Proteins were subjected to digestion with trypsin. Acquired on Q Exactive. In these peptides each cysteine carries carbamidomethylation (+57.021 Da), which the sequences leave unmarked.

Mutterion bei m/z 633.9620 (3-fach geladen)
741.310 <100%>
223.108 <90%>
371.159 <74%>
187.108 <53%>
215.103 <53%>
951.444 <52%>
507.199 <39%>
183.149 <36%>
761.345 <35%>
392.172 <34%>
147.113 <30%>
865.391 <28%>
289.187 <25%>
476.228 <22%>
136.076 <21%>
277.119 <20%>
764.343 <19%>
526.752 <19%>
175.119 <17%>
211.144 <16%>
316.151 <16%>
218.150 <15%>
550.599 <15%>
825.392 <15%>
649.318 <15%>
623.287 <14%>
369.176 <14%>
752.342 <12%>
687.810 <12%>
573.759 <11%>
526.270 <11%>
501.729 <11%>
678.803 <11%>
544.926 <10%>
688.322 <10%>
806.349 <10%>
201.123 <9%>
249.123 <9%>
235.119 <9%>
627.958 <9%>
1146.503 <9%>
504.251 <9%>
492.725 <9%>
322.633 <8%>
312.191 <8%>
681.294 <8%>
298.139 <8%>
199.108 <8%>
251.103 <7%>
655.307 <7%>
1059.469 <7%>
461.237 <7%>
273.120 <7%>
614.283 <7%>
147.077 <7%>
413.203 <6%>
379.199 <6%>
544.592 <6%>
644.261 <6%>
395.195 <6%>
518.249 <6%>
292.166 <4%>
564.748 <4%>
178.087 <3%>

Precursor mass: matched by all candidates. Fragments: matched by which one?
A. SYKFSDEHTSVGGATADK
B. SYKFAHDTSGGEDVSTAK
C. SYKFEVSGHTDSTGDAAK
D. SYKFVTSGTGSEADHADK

(C)

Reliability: confident
Assignments: {"imm Y": 136.076, "y1": 147.113, "int VS": 187.108, "y2-17": 201.123, "y2": 218.150, "a2": 223.108, "int FE-28": 249.123, "b2": 251.103, "int FE": 277.119, "y3": 289.187, "int YK": 292.166, "int EVS-18": 298.139, "int EVS": 316.151, "b6-17^2": 369.176, "b3": 379.199, "y5": 461.237, "y10-18^2": 492.725, "y10^2": 501.729, "b9^2": 518.249, "b4": 526.270, "y16^3": 550.599, "y12-18^2": 564.748, "y12^2": 573.759, "y13-18^2": 614.283, "y13^2": 623.287, "precursor-18^3": 627.958, "y7": 649.318, "b5": 655.307, "y14-18^2": 678.803, "y14^2": 687.810, "y15-18^2": 752.342, "y15^2": 761.345, "y8": 764.343, "b15^2": 806.349, "y16^2": 825.392, "y9": 865.391, "y11": 1059.469, "y12": 1146.503}